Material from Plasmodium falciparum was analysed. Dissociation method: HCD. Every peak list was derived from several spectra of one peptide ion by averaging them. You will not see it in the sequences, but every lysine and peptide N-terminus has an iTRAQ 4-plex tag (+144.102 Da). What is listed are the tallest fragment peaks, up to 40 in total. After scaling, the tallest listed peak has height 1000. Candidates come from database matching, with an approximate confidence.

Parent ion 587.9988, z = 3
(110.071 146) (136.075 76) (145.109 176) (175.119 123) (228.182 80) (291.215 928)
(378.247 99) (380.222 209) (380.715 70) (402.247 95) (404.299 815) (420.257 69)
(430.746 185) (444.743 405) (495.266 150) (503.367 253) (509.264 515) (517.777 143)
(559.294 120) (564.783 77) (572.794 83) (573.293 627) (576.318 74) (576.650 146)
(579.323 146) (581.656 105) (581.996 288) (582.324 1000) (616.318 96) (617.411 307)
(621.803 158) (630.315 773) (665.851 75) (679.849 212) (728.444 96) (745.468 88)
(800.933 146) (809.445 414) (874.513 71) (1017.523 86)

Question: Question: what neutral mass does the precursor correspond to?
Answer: That works out to 1760.975 Da: (m/z − 1.00728) × 3.

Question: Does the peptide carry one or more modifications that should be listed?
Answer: No.

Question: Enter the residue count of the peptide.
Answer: Residues: 11.

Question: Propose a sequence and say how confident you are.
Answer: NNKNEEQNVIK
Confidence: very strong

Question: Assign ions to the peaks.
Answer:
  291.215 y1 +K
  404.299 y2 +I
  503.367 y3 +V
  617.411 y4 +N
  745.468 y5 +Q
  874.513 y6 +E
  380.222 b4^2
  444.743 b5^2 +E
  1017.523 b6 +E
  509.264 b6^2
  573.293 b7^2 +Q
  630.315 b8^2 +N
  679.849 b9^2 +V
  728.444 y5-17
  564.783 b7-17^2
  621.803 b8-17^2
  581.996 prec-18^3
  582.324 prec-17^3
  145.109 cleaved tag

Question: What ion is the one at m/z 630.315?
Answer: m/z 630.315 corresponds to b8^2, i.e. the first 8 residues (NNKNEEQN), charge 2+.

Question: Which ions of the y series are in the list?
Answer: y1, y2, y3, y4, y5 and y6.

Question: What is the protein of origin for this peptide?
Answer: Uncharacterized protein PF3D7_1120000 (PF11_0207, Q8IIG7), residues 792 to 802.